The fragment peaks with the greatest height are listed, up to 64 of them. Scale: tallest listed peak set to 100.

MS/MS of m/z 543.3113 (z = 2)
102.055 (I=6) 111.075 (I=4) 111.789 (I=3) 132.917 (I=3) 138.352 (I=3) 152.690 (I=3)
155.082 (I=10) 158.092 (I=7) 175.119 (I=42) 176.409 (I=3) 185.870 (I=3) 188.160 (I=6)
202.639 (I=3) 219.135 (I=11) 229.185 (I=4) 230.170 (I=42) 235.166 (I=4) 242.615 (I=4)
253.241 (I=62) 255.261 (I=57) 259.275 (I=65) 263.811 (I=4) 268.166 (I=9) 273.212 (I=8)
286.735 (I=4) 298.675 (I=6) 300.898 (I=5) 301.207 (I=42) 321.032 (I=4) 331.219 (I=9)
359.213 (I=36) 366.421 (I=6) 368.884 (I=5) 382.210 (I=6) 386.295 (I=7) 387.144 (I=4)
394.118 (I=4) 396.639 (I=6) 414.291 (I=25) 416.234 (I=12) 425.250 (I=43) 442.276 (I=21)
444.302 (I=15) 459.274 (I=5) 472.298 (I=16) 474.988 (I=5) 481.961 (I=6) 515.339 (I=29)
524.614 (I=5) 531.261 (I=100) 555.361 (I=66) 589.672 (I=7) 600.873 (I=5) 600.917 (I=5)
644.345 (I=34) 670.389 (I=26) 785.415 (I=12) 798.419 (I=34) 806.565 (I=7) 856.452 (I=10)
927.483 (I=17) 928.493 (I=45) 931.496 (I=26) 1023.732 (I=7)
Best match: [TMT6plex]-ADDIPGLR [very strong]
Mods: a TMT 6/10/11-plex tag on the N-terminus; Formula: C44[13C]4H81N12[15N]O15; Calculated monoisotopic mass: 1084.6080 Da; Precursor mass error: +0.1 ppm; Bonds covered: 6 of 7; Organism: Mytilus galloprovincialis; Measured neutral mass: 1084.608 Da; Stretches of unproven order: P5-G6
Annotated peaks: 155.082 int. PG | 158.092 y1-NH3 | 175.119 y1 | 230.170 intact tag | 268.166 int. IPG | 273.212 a1 | 301.207 b1 | 416.234 b2 | 425.250 y4-NH3 | 442.276 y4 | 531.261 b3 | 555.361 y5 | 644.345 b4 | 670.389 y6 | 785.415 y7 | 798.419 b6

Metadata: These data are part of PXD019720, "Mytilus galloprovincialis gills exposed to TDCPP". Taxon: Mytilus galloprovincialis. Sample conditions: run type: fraction series; material: gills; mixed conditions: control, solvent control (acetone) and TDCPP 10 µg/L at 7 and 28 days; extract: high pH reversed-phase peptide fraction; fraction: fraction 3. Protease for the digest: trypsin. Data acquired on LTQ Orbitrap Elite.